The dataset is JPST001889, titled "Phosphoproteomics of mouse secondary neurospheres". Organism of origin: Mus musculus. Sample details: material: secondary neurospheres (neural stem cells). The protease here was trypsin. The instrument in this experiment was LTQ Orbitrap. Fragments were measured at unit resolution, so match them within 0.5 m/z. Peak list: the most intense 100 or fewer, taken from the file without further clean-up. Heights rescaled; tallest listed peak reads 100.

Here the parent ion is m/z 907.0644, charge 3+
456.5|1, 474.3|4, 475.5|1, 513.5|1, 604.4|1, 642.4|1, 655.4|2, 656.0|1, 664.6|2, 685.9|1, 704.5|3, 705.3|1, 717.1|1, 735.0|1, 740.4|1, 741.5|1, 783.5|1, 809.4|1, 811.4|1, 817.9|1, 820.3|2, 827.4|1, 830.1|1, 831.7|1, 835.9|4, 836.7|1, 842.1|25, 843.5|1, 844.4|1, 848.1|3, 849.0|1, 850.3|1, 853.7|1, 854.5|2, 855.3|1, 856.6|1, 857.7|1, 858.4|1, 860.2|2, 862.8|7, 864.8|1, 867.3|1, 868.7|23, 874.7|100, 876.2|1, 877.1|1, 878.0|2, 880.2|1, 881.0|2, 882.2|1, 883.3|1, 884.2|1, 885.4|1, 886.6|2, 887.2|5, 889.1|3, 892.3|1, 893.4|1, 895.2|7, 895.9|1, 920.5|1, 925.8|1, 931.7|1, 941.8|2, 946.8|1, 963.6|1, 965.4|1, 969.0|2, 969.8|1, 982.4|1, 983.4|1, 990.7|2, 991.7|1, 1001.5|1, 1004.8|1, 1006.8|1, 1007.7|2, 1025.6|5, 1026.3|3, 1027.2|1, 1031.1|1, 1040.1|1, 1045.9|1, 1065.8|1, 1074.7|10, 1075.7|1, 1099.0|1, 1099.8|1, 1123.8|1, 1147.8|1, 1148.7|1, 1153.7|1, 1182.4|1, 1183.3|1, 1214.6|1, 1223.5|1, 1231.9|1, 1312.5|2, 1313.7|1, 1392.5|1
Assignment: TRS(+79.97)WESSSPVDRPELEAAS(+79.97)PTTR (0.65) or TRSWES(+79.97)SSPVDRPELEAAS(+79.97)PTTR (0.10) or TRSWESS(+79.97)SPVDRPELEAAS(+79.97)PTTR (0.05) or T(+79.97)RSWESSSPVDRPELEAAS(+79.97)PTTR (0.05)
The peaks do not settle the modification site.
Organism: Mus musculus; Measured neutral mass: 2718.171 Da
Assignments, assuming the first:
  474.3 y4
  1025.6 y9
  704.5 y12^2
  860.2 y15^2
  990.7 y18^2
  1312.5 b11
  848.1 b14^2
  1007.7 y9-18
  854.5 y16-98^2
  1074.7 b19-98^2
  874.7 precursor-98^3
  475.5 y4 isotope